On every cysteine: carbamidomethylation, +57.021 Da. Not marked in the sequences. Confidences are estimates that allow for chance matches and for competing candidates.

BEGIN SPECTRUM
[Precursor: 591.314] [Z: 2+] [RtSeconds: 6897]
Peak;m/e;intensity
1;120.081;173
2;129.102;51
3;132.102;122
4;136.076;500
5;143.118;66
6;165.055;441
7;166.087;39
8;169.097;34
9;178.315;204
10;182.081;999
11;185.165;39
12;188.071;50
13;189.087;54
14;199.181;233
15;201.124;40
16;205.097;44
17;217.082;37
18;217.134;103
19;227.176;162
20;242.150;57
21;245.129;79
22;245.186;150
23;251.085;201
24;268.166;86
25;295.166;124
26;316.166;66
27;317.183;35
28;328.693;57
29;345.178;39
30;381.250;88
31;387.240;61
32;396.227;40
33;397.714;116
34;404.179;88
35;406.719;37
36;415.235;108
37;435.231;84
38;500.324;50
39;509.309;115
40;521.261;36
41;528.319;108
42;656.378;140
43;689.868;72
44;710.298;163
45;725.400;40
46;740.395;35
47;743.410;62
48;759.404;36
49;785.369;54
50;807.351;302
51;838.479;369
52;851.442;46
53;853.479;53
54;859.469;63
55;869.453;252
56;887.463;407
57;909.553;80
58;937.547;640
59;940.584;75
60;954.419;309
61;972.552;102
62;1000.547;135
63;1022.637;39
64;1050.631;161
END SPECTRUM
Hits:
* FPAVLQSSGLY - 98%
PTMs: none
Monoisotopic mass: 1180.6128 Da
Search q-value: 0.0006
Precursor neutral mass: 1180.613 Da
Termini: one end was not made by the enzyme
Peak assignments:
120.081,Imm-F
136.076,Imm-Y
182.081,y1
217.134,a2
245.129,b2
268.166,internal PAV
295.166,y2
316.166,b3
345.178,internal SSGL
381.250,internal PAVL
387.240,a4
415.235,b4
500.324,a5
509.309,internal PAVLQ
528.319,b5
656.378,b6
725.400,b7-H2O
743.410,b7
859.469,a9
869.453,b9-H2O
887.463,b9
972.552,a10
1000.547,b10

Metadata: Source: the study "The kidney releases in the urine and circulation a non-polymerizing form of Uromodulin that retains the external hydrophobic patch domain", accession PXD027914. The sample was prepared from Homo sapiens. Conditions of this sample: method: Orbitrap Fusion Lumos, chymotrypsin digest, EThcD. The protein sample was treated with chymotrypsin for digestion. How were the ions fragmented? By HCD.